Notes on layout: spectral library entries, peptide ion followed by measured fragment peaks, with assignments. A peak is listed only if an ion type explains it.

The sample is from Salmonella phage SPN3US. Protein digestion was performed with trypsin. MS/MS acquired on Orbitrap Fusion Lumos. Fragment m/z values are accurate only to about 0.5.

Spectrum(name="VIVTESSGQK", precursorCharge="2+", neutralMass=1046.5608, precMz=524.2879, peaks=[(129.17, 8, "y1-H2O or y2-H2O++"), (147.17, 8, "y1"), (185.13, 100, "a2"), (213.24, 58, "b2"), (257.12, 3, "y2-H2O"), (275.13, 3, "y2"), (312.14, 8, "b3"), (332.23, 4, "y3"), (395.25, 4, "b4-H2O"), (419.29, 6, "y4"), (488.22, 3, "y5-H2O"), (506.23, 67, "y5"), (507.26, 7, "y5 isotope"), (617.20, 4, "y6-H2O"), (635.17, 19, "y6"), (718.27, 3, "y7-H2O"), (736.27, 60, "y7"), (737.23, 4, "y7 isotope"), (817.40, 8, "y8-H2O"), (835.31, 98, "y8"), (836.30, 7, "y8 isotope"), (901.40, 2, "b9"), (948.43, 7, "y9")])
How sure: 99%

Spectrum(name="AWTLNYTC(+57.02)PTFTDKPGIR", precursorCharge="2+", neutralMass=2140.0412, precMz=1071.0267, peaks=[(136.10, 10, "imm. Y"), (175.02, 40, "y1"), (230.12, 24, "a2"), (258.19, 46, "b2"), (288.20, 12, "y2"), (331.11, 18, "a3"), (341.16, 50, "b3-H2O"), (345.15, 14, "y3"), (359.12, 53, "b3"), (425.16, 12, "y4-NH3"), (442.31, 77, "y4"), (454.17, 29, "b4-H2O"), (455.25, 9, "b4-H2O isotope"), (570.37, 100, "y5"), (571.39, 11, "y5 isotope"), (586.30, 10, "b5"), (646.38, 16, "y11++"), (685.42, 13, "y6"), (749.20, 26, "b6"), (778.33, 10, "y13++"), (786.35, 22, "y7"), (835.38, 11, "y14++"), (891.90, 18, "y15++"), (933.50, 18, "y8"), (934.41, 13, "y8 isotope"), (1034.43, 15, "y9"), (1131.58, 84, "y10"), (1132.53, 12, "y10 isotope"), (1291.57, 25, "y11")])
How sure: 99%

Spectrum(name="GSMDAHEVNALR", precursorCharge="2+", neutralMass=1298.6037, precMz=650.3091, peaks=[(104.02, 23, "imm. M"), (110.12, 77, "imm. H"), (145.11, 11, "b2"), (175.11, 66, "y1"), (258.08, 19, "b3-H2O"), (271.15, 9, "y2-NH3"), (288.13, 26, "y2"), (359.27, 14, "y3"), (373.17, 9, "b4-H2O"), (391.06, 27, "b4"), (419.67, 63, "y7++"), (444.11, 8, "b5-H2O"), (455.19, 30, "y4-H2O or y8++"), (473.21, 35, "y4"), (512.80, 23, "y9++"), (571.18, 16, "a6"), (572.29, 61, "y5"), (578.25, 26, "y10++"), (599.14, 18, "b6"), (641.44, 74, "parent-H2O++"), (701.34, 100, "y6"), (728.34, 12, "b7"), (838.34, 69, "y7"), (909.41, 31, "y8"), (1012.40, 10, "b10"), (1024.41, 25, "y9")])
How sure: 99%

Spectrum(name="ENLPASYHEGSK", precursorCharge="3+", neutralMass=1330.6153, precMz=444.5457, peaks=[(102.04, 12, "a1"), (110.14, 17, "imm. H"), (129.08, 36, "y1-H2O"), (136.11, 32, "imm. Y"), (147.23, 29, "y1"), (216.12, 14, "y2-H2O or a2"), (226.12, 48, "b2-H2O"), (234.16, 18, "y2"), (244.07, 41, "b2"), (291.18, 19, "y3"), (360.61, 12, "y6++"), (388.16, 9, "b7++"), (404.25, 29, "y7++"), (420.17, 21, "y4"), (421.33, 8, "y4 isotope"), (439.82, 36, "y8++"), (488.32, 100, "y9++"), (557.29, 32, "y5"), (720.28, 20, "y6"), (775.30, 17, "b7"), (807.33, 73, "y7"), (808.31, 14, "y7 isotope"), (878.34, 61, "y8"), (879.39, 12, "y8 isotope"), (975.43, 8, "y9")])
How sure: 99%

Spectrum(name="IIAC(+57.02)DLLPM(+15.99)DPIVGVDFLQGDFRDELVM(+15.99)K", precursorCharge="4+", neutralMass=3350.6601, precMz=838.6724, peaks=[(120.11, 69, "imm. F"), (129.16, 42, "y1-H2O"), (147.17, 41, "y1"), (199.20, 82, "a2"), (227.16, 55, "b2"), (276.16, 28, "y2-H2O"), (294.13, 44, "y2"), (298.19, 27, "b3"), (545.27, 23, "a5"), (573.21, 57, "b5"), (686.31, 79, "b6"), (687.32, 25, "b6 isotope"), (799.42, 46, "b7"), (865.31, 35, "y14++"), (914.35, 23, "y15++"), (943.08, 100, "y16++"), (992.50, 54, "y17++"), (1097.70, 39, "y19++")])
How sure: 99%

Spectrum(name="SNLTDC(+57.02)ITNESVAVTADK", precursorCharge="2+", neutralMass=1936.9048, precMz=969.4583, peaks=[(129.14, 35, "y1-H2O"), (147.06, 29, "y1"), (185.06, 18, "b2-NH3"), (202.13, 31, "b2"), (262.20, 18, "y2"), (298.12, 17, "b3-NH3"), (315.17, 24, "b3"), (333.07, 20, "y3"), (434.14, 35, "y4"), (513.23, 17, "b5-H2O"), (533.19, 18, "y5"), (604.26, 32, "y6"), (673.35, 18, "b6-H2O"), (703.35, 16, "y7"), (787.21, 15, "b7-NH3"), (812.30, 21, "y15++"), (905.60, 25, "b8"), (960.47, 100, "parent-H2O++"), (1134.41, 24, "y11")])
How sure: 99%